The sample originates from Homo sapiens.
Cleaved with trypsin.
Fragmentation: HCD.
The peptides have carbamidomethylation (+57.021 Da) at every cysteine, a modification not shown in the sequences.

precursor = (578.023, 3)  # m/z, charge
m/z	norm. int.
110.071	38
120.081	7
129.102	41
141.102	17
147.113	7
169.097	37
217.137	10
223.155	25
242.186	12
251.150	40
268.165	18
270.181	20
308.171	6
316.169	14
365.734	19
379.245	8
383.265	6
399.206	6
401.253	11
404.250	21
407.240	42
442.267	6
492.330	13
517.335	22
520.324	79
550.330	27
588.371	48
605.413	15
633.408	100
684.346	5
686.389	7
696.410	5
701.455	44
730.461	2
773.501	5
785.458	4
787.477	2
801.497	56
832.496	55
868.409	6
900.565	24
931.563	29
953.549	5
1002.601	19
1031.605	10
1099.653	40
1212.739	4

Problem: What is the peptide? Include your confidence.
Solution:
* HLGVILPAVMLALKEK - almost certain

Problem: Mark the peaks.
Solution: 110.071 [immonium H], 129.102 [y1-H2O], 141.102 [int. PA-CO], 147.113 [y1], 169.097 [int. PA], 223.155 [a2], 242.186 [int. LK], 251.150 [b2], 268.165 [int. PAV], 270.181 [int. LGV], 308.171 [b3], 316.169 [int. MLA], 365.734 [b7++], 379.245 [a4], 383.265 [int. LGVI], 399.206 [int. PAVM], 401.253 [b8++], 404.250 [y3], 407.240 [b4], 442.267 [int. ALKE], 492.330 [a5], 517.335 [y4], 520.324 [b5], 550.330 [y10++], 588.371 [y5], 605.413 [a6], 633.408 [b6], 701.455 [y6], 730.461 [b7], 773.501 [a8], 801.497 [b8], 832.496 [y7], 900.565 [b9], 931.563 [y8], 1002.601 [y9], 1031.605 [b10], 1099.653 [y10], 1212.739 [y11]

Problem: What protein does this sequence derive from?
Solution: Stalled ribosome sensor GCN1 (GCN1, Q92616), residues 2108 to 2123.

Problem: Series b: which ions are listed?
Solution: b2, b3, b4, b5, b6, b7, b8, b9 and b10.

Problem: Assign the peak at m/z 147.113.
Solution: It is y1 at m/z 147.113: the last residue (K), charge 1+.